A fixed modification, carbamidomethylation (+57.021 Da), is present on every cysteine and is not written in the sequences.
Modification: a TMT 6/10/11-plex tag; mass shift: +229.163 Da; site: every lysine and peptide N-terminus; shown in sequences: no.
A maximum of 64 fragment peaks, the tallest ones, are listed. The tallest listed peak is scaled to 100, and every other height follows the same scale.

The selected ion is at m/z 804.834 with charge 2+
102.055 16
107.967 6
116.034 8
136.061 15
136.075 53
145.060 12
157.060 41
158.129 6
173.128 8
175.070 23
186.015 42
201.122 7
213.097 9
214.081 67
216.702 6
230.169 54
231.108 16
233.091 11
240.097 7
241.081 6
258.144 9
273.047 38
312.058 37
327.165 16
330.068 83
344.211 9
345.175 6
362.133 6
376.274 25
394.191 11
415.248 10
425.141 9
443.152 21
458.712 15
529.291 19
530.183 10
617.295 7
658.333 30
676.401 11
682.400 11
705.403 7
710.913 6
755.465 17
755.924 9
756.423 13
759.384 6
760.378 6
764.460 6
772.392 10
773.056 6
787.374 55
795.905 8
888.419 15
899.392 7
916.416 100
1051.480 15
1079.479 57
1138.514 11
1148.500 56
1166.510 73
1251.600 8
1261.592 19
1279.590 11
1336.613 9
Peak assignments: imm(E) at 102.055; imm(Y) at 136.075; internal GS at 145.060; internal SI-CO at 173.128; y(2)-H3PO4 at 175.070; y(1) at 186.015; internal SI at 201.122; intact tag at 230.169; internal SIG at 258.144; y(2) at 273.047; y(3)-H2O at 312.058; y(3) at 330.068; b(1) at 344.211; y(4)-H3PO4 at 345.175; b(2) at 415.248; y(4)-H2O at 425.141; y(4) at 443.152; b(3) at 529.291; y(5) at 530.183; b(4) at 658.333; a(5) at 759.384; b(5) at 787.374; a(6) at 888.419; b(6)-NH3 at 899.392; b(6) at 916.416; a(7) at 1051.480; b(7) at 1079.479; a(8) at 1138.514; b(8)-H2O at 1148.500; b(8) at 1166.510; a(9) at 1251.600; b(9)-H2O at 1261.592; b(9) at 1279.590; b(10) at 1336.613
Call: NANEEEYSIGSS(ph) (65%); alternatively NANEEEYSIGS(ph)S (35%)
The doubt is over which residue is modified.

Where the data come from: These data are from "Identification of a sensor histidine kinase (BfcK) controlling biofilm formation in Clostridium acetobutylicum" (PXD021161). Sample source (organism): Clostridium acetobutylicum. Cells ground in liquid nitrogen, lysed in urea, trypsin digested, TMT labelled, high-pH reverse-phase fractionation, IMAC phosphopeptide enrichment, LC-MS/MS on Q Exactive. Sample details: medium: P2 fermentation medium. Digestion of the proteins employed trypsin. The instrument in this experiment was Q Exactive; ions were fragmented by HCD.